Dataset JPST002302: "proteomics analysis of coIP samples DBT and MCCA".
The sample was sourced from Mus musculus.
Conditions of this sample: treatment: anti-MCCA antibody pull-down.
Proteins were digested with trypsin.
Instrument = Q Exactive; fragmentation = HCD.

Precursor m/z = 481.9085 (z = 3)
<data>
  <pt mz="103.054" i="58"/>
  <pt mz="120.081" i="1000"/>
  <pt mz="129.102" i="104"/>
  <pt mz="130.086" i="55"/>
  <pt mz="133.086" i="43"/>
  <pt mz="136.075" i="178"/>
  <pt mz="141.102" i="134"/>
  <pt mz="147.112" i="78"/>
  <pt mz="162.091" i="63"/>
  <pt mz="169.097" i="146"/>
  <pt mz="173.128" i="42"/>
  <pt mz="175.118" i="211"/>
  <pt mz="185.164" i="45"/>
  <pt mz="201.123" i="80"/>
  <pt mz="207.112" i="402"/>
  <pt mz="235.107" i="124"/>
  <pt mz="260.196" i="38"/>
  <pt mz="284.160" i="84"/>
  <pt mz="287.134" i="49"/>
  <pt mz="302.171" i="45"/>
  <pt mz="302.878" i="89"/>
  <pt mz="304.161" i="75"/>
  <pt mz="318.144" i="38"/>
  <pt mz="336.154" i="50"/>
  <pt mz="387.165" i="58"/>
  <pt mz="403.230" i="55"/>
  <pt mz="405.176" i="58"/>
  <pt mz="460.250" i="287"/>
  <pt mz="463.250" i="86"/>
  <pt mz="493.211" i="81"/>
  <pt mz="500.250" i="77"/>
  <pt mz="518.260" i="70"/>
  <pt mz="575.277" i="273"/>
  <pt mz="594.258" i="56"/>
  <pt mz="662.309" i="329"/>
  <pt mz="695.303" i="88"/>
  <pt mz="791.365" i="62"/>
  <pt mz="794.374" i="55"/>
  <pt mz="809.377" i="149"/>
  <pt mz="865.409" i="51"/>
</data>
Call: SFTSLVFSN[+0.9840]GVER
Match probability: 99%
Could also be: none
Modifications: deamidation on N9
Molecular formula: C64H98N16O22
Theoretical neutral mass: 1442.7042 Da
Precursor mass error: -0.3 ppm
Explained intensity: 69%
Bonds covered: 9 of 12
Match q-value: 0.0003
Protein: Titin (Ttn, A2ASS6)
Ions assigned:
ion	m/z
F immonium	120.08
int(SL-28)	173.13
y1	175.12
int(SL)	201.12
a2	207.11
b2	235.11
int(TSL-18)	284.16
y2-17	287.13
int(TSL)	302.17
y2	304.16
b3-18	318.14
b3	336.15
y3	403.23
b4-18	405.18
y4	460.25
b5-18	518.26
y5	575.28
y6	662.31
y7-18	791.37
y7	809.38